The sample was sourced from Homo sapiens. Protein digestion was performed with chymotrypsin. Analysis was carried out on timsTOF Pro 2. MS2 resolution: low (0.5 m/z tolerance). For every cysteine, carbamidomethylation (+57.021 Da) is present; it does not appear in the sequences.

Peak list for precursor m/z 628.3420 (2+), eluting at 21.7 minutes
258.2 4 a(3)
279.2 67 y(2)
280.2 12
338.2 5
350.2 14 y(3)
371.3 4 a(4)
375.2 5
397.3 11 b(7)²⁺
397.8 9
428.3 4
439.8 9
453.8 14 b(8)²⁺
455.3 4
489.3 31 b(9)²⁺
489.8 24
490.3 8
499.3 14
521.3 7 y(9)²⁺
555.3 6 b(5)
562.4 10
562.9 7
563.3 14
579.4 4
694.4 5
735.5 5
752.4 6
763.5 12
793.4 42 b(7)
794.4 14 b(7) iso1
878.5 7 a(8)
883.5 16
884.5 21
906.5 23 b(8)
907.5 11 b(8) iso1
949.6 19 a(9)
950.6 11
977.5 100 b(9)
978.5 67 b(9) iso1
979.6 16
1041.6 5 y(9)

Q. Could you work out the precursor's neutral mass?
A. Multiplying (m/z − 1.00728) by 2 gives a neutral mass of 1254.669 Da.

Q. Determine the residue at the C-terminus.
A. Tyrosine (Y)

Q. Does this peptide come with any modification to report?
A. Modifications to report: none.

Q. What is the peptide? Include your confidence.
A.
1) VDALRTHLAPY: very strong, 99%